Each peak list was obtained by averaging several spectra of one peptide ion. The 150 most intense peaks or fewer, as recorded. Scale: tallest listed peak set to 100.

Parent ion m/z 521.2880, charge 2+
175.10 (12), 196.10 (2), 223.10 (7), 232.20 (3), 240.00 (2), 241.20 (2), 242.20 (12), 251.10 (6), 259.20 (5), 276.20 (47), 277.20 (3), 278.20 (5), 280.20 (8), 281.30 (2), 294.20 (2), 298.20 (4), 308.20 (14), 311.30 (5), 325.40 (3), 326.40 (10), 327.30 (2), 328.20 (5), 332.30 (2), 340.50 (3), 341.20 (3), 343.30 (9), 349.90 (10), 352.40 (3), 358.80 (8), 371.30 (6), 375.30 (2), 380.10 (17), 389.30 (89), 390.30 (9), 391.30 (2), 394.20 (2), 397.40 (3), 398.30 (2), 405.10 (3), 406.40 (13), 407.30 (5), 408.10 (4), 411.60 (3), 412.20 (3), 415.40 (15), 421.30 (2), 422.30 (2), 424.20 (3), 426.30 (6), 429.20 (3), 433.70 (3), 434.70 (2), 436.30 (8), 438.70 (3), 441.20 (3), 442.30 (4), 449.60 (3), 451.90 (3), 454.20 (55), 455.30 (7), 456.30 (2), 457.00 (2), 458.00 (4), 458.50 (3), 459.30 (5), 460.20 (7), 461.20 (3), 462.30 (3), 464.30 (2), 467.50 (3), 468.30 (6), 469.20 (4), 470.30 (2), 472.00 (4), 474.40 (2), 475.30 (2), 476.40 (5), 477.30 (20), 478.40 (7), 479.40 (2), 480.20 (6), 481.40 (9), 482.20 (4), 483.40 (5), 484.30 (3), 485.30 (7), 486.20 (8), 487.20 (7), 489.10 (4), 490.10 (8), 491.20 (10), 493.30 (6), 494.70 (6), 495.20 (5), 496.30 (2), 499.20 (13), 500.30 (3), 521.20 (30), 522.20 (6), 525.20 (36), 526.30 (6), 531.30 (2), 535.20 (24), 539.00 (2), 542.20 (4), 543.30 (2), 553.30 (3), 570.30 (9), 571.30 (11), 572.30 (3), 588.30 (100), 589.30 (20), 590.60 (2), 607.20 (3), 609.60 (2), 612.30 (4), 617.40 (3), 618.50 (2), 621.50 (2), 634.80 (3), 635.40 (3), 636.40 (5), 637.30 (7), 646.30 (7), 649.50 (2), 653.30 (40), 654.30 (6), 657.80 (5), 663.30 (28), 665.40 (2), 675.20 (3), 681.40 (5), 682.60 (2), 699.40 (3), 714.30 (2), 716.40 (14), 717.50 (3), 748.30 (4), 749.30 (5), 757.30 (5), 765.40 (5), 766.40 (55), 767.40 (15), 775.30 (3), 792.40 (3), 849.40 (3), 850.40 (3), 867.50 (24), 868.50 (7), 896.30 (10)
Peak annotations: y1 at 175.10, y2 at 276.20, y3 at 389.30, y5 at 588.30, y6 at 716.40, y6 2+ at 358.80, y7 2+ at 415.40, b4 at 454.20, b5 at 525.20, b6 at 653.30, b7 at 766.40, b8 at 867.50, y5-H2O at 570.30, y5-NH3 at 571.30, y7-H2O 2+ at 406.40, b2-NH3 at 196.10, b3-H2O at 308.20, b4-H2O at 436.30, b8-H2O at 849.40, a3 at 298.20, y3 13C at 390.30, b4 13C at 455.30, b5 13C at 526.30, y5-NH3 13C at 572.30, y5 13C at 589.30, b6 13C at 654.30, y6 13C at 717.50, b7 13C at 767.40, b8 13C at 868.50
Best hit: Q(-17.03)TLQAQLTR
Chance of being right: 99%
Modified residues: cyclisation to pyroglutamate on Q1; Molecular formula: C44H76N14O15; Intensity explained: 51%; Backbone bonds with an ion: 7 of 8; Residues whose order the peaks leave open: Q1-T2

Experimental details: Sample species: Escherichia coli. How were the ions fragmented? By CID. MS2 resolution: low (0.5 m/z tolerance).